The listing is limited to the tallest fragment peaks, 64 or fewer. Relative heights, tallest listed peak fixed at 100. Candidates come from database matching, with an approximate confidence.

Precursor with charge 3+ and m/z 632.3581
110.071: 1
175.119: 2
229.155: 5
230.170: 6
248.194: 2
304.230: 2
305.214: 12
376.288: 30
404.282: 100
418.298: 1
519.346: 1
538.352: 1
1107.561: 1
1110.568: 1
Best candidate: [+304.2071]-VDMVTEQLHSK[+304.2071] (prob. 90%)
PTMs: a TMTpro tag on the N-terminus and a TMTpro tag on K11; Formula: C70[13C]14H141N17[15N]4O25S; Share of listed intensity explained: 88%; Bonds covered: 3 of 10; Organism: Homo sapiens; Precursor neutral mass: 1894.052 Da; Residues whose order the peaks leave open: D2-Q7, L8-H9, S10-K11
Assigned peaks:
  110.071 imm H
  305.214 whole tag
  376.288 a1
  404.282 b1
  538.352 y2
  1107.561 b7

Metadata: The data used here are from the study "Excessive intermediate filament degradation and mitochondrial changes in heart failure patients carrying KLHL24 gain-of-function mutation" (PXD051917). Source species: Homo sapiens. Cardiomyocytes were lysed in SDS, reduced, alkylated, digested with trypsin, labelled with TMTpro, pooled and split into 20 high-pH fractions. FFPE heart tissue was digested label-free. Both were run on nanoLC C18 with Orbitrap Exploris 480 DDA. Peptides were generated by digestion with trypsin. Peptides were fragmented with HCD and the spectra were recorded on Orbitrap Exploris 480.